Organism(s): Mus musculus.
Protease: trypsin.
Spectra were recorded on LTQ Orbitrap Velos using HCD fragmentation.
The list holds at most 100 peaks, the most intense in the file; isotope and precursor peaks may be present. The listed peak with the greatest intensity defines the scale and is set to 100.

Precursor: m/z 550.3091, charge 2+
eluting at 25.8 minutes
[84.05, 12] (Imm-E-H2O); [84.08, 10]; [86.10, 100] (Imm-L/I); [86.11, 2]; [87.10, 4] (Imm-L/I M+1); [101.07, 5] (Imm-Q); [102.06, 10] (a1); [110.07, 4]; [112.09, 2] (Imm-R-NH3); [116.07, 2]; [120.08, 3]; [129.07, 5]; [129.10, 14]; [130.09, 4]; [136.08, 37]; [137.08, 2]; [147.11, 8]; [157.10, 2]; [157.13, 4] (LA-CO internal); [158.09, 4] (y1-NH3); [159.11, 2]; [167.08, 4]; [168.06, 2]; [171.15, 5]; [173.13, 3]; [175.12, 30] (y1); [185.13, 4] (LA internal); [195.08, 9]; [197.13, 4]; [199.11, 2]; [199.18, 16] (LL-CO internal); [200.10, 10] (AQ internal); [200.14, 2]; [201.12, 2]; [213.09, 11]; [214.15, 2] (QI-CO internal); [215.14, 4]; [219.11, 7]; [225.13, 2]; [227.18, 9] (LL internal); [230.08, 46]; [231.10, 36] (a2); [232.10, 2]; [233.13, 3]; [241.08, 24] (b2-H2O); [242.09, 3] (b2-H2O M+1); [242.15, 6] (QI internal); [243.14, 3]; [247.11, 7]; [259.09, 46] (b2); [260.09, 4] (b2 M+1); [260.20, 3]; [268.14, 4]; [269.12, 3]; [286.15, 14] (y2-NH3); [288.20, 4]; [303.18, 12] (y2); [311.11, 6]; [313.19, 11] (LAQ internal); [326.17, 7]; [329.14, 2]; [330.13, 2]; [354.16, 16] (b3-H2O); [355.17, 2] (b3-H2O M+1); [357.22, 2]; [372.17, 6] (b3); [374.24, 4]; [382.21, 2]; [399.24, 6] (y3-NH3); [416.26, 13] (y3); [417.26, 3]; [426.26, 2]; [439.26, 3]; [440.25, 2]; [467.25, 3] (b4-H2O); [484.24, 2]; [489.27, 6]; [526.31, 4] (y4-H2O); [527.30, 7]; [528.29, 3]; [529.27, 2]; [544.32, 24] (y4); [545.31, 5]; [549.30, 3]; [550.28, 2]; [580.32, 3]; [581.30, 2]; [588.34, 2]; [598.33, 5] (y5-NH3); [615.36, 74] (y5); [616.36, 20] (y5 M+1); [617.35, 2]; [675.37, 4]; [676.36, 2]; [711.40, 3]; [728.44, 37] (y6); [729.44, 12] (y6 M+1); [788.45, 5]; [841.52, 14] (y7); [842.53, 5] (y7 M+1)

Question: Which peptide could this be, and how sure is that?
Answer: EELLAQIQR (high, 99%)

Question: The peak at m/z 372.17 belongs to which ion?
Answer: m/z 372.17: b3, the first 3 residues (EEL), charge 1+.